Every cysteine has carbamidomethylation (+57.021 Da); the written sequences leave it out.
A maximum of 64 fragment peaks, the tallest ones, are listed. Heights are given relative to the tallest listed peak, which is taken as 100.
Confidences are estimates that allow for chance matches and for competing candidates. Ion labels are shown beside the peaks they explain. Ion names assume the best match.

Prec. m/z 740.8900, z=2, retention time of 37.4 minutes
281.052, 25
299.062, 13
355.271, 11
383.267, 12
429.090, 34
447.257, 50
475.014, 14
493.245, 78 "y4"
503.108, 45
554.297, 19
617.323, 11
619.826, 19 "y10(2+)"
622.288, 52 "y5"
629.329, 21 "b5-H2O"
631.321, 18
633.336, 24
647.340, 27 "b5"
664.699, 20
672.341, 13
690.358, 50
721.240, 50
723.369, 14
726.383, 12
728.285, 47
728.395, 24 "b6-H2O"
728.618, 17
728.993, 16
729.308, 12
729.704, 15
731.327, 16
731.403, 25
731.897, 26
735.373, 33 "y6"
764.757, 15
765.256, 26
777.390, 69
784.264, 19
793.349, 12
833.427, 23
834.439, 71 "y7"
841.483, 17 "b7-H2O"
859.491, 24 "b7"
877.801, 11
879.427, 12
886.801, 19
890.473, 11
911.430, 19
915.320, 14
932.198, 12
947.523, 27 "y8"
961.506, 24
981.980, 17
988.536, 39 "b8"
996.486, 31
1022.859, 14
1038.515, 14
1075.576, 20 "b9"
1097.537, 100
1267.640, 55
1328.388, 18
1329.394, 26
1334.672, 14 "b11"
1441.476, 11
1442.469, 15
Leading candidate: EIYQIVLESQMK (0.99)
PTMs: none; Elemental formula: C66H109N15O21S; Share of listed intensity explained: 28%; Bond coverage: 8 of 11; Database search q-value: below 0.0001; Observed mass: 1479.765 Da; Order not fixed by the main ion series: E1-I2, Y3-Q4, Q10-M11

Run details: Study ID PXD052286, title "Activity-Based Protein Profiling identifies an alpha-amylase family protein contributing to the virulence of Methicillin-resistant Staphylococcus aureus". Taxon: Staphylococcus aureus. Sample details: strain: USA300 JE2; material: cells; medium: tryptic soy agar with 100 mM MgCl2; time: 24 h growth; extract: streptavidin enrichment of probe-labelled proteins. Digestion protease: trypsin. Acquired on LTQ Orbitrap with CID.